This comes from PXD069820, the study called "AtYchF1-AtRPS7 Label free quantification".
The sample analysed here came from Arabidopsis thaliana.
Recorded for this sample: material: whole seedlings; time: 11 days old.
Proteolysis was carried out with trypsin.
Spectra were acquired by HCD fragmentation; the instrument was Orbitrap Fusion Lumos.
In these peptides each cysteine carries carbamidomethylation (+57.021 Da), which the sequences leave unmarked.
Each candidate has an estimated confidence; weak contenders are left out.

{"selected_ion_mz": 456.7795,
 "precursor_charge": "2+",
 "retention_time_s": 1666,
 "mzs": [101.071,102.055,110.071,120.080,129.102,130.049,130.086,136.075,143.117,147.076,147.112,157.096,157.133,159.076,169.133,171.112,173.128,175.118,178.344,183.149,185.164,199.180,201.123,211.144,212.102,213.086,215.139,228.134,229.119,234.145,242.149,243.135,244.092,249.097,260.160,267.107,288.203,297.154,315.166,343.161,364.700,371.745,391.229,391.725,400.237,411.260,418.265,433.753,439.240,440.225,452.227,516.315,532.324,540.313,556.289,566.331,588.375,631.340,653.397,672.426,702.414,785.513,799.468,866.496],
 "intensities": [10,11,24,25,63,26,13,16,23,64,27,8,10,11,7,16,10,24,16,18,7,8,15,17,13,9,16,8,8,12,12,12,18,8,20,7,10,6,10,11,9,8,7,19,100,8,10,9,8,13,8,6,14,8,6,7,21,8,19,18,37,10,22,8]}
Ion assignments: 129.102 = y1-H2O; 130.086 = y1-NH3; 147.112 = y1; 183.149 = a2; 201.123 = y4-NH3++; 211.144 = b2; 234.145 = y2; 242.149 = internal-GLA; 391.229 = y8-H2O++; 391.725 = y8-NH3++; 400.237 = y8++; 418.265 = y4; 566.331 = b6; 588.375 = y6; 702.414 = y7; 799.468 = y8
Assignment: LPNGLALSK
Est. probability: 0.99
Alternatives: -
Mass error: +0.5 ppm | Share of listed intensity explained: 39% | Residues the ladder does not order: G4-L5